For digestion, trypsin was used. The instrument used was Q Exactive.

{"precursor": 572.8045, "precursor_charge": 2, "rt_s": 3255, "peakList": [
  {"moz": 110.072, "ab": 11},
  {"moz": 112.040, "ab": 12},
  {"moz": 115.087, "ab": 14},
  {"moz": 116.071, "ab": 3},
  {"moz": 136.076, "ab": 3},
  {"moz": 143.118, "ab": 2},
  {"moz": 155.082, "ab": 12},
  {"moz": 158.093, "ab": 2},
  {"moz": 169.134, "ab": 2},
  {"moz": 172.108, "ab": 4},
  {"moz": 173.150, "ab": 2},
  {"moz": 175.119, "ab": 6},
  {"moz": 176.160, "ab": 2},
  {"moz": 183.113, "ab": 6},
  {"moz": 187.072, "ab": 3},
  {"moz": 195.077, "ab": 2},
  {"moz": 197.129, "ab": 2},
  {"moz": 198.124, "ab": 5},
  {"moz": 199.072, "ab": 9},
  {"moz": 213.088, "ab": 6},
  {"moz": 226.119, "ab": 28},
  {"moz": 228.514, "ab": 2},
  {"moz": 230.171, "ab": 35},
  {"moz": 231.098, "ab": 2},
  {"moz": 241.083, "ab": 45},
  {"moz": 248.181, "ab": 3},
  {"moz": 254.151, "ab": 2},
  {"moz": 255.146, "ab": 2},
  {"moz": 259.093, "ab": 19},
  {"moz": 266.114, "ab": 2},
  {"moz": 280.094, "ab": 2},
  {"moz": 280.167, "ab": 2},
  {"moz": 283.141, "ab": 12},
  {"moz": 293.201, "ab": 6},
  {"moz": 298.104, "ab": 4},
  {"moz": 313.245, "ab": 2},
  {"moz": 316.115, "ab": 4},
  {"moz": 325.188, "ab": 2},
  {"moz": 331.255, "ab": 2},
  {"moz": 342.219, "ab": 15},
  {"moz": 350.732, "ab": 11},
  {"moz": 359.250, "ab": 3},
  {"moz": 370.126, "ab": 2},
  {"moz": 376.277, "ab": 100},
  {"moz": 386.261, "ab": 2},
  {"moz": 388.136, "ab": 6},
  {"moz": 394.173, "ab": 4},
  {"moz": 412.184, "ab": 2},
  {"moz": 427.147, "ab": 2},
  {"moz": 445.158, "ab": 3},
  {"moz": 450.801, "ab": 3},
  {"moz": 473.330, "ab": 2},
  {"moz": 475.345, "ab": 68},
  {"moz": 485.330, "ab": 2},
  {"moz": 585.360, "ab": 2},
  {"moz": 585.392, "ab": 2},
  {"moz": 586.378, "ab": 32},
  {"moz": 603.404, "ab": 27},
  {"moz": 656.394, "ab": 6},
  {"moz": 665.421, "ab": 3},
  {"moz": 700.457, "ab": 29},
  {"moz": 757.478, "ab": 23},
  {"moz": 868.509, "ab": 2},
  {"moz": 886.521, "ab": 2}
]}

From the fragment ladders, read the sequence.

The precursor ion (m/z 572.8045, charge 2+) has a neutral mass of 1143.594 Da.

The y series goes from the C-terminus, and its starting value is water plus a proton (19.018):
y1 376.277: +357.259 = K(+229.16)
y2 475.345: +99.068 = V
y3 603.404: +128.059 = Q
y4 700.457: +97.053 = P
y5 757.478: +57.021 = G
y6 886.521: +129.043 = E
From the last y ion to the intact peptide (MH+): 258.08 = tentatively E + E

We read the b series from the N-terminus, starting from a proton (1.007):
b2 259.093: +258.086 = tentatively E + E
b3 388.136: +129.043 = E
b4 445.158: +57.022 = G

Result: [258.086 Da]EGPQVK(+229.16), incomplete where a mass is shown.

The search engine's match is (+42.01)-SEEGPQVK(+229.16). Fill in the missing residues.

(+42.01)-SE accounts for the 258.086 gap (calc. 258.085).
The whole peptide comes to 1143.597 Da, against 1143.594 measured.

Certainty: 99%
Matched peaks: internal GP (155.08); internal EG (187.07); internal PQ-CO (198.12); internal PQ (226.12); tag ion (230.17); a2 (231.10); b2-H2O (241.08); b2 (259.09); internal GPQ (283.14); internal EEG-H2O (298.10); internal EEG (316.12); internal PQV (325.19); y4-NH3++ (342.22); y4++ (350.73); y1-NH3 (359.25); b3-H2O (370.13); y1 (376.28); b3 (388.14); internal EGPQ (412.18); b4-H2O (427.15); b4 (445.16); y2 (475.35); y3-H2O (585.39); y3-NH3 (586.38); y3 (603.40); y4 (700.46); y5 (757.48); y6-H2O (868.51); y6 (886.52)